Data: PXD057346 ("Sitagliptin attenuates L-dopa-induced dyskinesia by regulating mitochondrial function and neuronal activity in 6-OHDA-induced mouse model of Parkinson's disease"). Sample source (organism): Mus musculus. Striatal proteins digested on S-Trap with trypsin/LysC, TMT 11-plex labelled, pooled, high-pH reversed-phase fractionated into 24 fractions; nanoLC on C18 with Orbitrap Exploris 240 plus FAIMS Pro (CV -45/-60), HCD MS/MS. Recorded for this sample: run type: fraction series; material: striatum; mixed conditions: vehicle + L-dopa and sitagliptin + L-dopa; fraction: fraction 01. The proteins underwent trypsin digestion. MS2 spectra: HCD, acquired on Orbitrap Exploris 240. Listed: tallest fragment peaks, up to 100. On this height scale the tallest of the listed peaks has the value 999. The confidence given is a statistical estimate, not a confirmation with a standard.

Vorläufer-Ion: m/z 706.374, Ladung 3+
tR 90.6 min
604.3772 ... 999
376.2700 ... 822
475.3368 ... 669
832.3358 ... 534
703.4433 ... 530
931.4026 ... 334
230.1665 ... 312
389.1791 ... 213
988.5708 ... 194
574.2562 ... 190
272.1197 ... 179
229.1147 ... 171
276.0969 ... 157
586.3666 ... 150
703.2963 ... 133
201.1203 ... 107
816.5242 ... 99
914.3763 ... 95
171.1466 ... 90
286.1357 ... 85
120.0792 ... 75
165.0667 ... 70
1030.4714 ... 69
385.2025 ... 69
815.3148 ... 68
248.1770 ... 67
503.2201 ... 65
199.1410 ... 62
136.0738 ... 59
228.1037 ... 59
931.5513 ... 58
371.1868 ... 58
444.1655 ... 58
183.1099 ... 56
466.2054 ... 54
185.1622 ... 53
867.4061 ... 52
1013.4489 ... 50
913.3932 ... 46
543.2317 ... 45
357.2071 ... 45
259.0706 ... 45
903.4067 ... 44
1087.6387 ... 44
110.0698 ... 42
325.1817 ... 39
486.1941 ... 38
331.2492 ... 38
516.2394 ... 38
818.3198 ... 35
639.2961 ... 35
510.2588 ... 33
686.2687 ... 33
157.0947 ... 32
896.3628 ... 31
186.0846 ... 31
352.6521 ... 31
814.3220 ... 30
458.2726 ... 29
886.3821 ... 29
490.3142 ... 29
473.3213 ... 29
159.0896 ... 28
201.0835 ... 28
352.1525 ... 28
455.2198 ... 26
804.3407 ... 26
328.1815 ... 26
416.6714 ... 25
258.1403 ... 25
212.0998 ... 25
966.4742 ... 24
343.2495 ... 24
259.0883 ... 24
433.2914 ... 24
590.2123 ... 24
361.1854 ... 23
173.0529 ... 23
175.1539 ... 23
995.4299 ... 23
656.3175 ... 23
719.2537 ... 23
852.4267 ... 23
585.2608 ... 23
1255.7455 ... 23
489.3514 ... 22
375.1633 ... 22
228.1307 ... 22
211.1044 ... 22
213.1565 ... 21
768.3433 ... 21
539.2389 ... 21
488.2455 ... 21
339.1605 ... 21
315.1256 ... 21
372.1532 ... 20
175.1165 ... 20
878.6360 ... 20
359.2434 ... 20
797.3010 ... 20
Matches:
1) M[Oxidation]QINAEEVVVGDLVEVK[TMT6plex], secure
Formula: C89[13C]4H158N21[15N]O31S
Calculated mass: 2116.1289 Da
Bonds covered: 15 of 16
Source protein: Sodium/potassium-transporting ATPase subunit alpha-2 (Atp1a2, Q6PIE5)
Protein positions: 176-192
Order not shown by the fragments: M1-Q2
Marked peaks: 157.0947 -> internal VG | 171.1466 -> internal VV-CO | 173.0529 -> internal GD | 185.1622 -> internal LV-CO | 186.0846 -> internal NA | 199.1410 -> internal VV | 201.0835 -> internal AE | 201.1203 -> internal EV-CO | 211.1044 -> internal EV-H2O | 212.0998 -> b_2-CH4SO | 213.1565 -> internal LV | 228.1307 -> internal IN | 229.1147 -> internal EV | 230.1665 -> intact tag | 259.0706 -> b_2-NH3 | 259.0883 -> internal EE | 272.1197 -> internal VGD | 276.0969 -> b_2 | 286.1357 -> internal GDL | 315.1256 -> internal NAE | 325.1817 -> b_3-CH4SO | 328.1815 -> internal EVV | 359.2434 -> y_1-NH3 | 361.1854 -> a_3 | 371.1868 -> internal VVGD | 372.1532 -> b_3-NH3 | 376.2700 -> y_1 | 385.2025 -> internal VGDL | 389.1791 -> b_3 | 444.1655 -> internal NAEE | 475.3368 -> y_2 | 486.1941 -> b_4-NH3 | 503.2201 -> b_4 | 510.2588 -> b_5-CH4SO | 574.2562 -> b_5 | 586.3666 -> y_3-H2O | 604.3772 -> y_3 | 639.2961 -> b_6-CH4SO | 686.2687 -> b_6-NH3 | 703.2963 -> b_6 | 703.4433 -> y_4 | 768.3433 -> b_7-CH4SO | 804.3407 -> a_7 | 814.3220 -> b_7-H2O | 815.3148 -> b_7-NH3 | 816.5242 -> y_5 | 832.3358 -> b_7 | 867.4061 -> b_8-CH4SO | 903.4067 -> a_8 | 913.3932 -> b_8-H2O | 914.3763 -> b_8-NH3 | 931.4026 -> b_8 | 931.5513 -> y_6 | 966.4742 -> b_9-CH4SO | 988.5708 -> y_7 | 1013.4489 -> b_9-NH3 | 1030.4714 -> b_9 | 1087.6387 -> y_8